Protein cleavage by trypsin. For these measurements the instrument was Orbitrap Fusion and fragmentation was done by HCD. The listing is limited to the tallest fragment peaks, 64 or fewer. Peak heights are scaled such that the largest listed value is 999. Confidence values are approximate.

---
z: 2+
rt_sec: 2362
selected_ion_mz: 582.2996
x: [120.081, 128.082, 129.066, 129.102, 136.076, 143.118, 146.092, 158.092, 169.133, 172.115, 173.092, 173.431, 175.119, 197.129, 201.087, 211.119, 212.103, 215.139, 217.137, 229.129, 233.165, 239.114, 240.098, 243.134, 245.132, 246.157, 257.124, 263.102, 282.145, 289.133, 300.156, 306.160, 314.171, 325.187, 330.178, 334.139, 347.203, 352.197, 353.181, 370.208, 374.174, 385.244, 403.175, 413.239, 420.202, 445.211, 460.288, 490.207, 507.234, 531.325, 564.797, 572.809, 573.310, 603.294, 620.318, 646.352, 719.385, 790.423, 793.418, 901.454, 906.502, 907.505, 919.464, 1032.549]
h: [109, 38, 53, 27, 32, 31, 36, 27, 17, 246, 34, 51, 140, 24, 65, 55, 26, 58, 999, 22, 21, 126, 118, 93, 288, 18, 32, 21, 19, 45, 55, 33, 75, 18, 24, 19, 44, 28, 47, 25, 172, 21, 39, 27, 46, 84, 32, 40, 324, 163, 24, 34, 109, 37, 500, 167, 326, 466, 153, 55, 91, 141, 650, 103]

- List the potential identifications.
  MLEAVLSNMR (firm, 99%)

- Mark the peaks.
  * 158.09 = y1-17
* 173.09 = int. EA-28
* 175.12 = y1
* 201.09 = int. EA
* 215.14 = int. LE-28
* 217.14 = a2
* 243.13 = int. LE
* 245.13 = b2
* 282.15 = int. EAV-18
* 289.13 = y2-17
* 300.16 = int. EAV
* 306.16 = y2
* 314.17 = int. LEA
* 374.17 = b3
* 403.18 = y3-17
* 413.24 = int. LEAV
* 420.20 = y3
* 445.21 = b4
* 490.21 = y4-17
* 507.23 = y4
* 603.29 = y5-17
* 620.32 = y5
* 719.39 = y6
* 790.42 = y7
* 901.45 = y8-18
* 919.46 = y8
* 1032.55 = y9

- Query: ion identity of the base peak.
  Identity of m/z 217.137: a2 - the first 2 residues (ML), charge 1+, minus CO.

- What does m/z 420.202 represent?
  The peak at m/z 420.202 is assigned to y3, which represents the last 3 residues (NMR), charge 1+.

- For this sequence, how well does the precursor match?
  The deviation from the calculated m/z of 582.2992 is +0.7 ppm.

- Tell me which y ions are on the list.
  y1, y2, y3, y4, y5, y6, y7, y8 and y9.